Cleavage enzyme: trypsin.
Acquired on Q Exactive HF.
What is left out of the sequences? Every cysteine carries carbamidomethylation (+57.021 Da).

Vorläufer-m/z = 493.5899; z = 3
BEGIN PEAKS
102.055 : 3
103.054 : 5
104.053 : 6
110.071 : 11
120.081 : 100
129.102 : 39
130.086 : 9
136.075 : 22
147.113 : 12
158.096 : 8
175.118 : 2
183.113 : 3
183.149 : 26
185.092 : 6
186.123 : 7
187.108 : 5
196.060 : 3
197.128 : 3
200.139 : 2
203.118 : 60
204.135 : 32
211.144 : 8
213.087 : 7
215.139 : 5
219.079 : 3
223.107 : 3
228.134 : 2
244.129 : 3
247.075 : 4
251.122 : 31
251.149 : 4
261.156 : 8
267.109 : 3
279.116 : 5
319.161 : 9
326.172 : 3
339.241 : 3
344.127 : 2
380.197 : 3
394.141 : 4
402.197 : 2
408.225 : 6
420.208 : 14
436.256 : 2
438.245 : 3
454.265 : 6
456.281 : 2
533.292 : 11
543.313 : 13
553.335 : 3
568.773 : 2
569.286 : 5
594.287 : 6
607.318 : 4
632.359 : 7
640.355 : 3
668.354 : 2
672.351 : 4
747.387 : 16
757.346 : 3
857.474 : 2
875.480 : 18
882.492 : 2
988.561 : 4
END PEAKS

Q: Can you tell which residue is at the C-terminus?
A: K, lysine.

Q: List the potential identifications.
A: FMDPIKDVLTDGK 99%

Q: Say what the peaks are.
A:
ion	m/z
M immonium	104.053
F immonium	120.081
y1-H2O	129.102
y1-NH3	130.086
y1	147.113
PI-CO internal	183.149
DP-CO internal	185.092
y2-H2O	186.123
y2-NH3	187.108
LT-H2O internal	197.128
y2	204.135
PI internal	211.144
DP internal	213.087
LT internal	215.139
MD-CO internal	219.079
KD internal	244.129
MD internal	247.075
a2	251.122
b2	279.116
y3	319.161
DPI internal	326.172
PIK internal	339.241
MDP internal	344.127
b3	394.141
y4-H2O	402.197
y4	420.208
y8^2+	438.245
DPIK internal	454.265
IKDV internal	456.281
y5	533.292
y10^2+	543.313
PIKDV internal	553.335
y6	632.359
y7	747.387
y8-H2O	857.474
y8	875.480
y9	988.561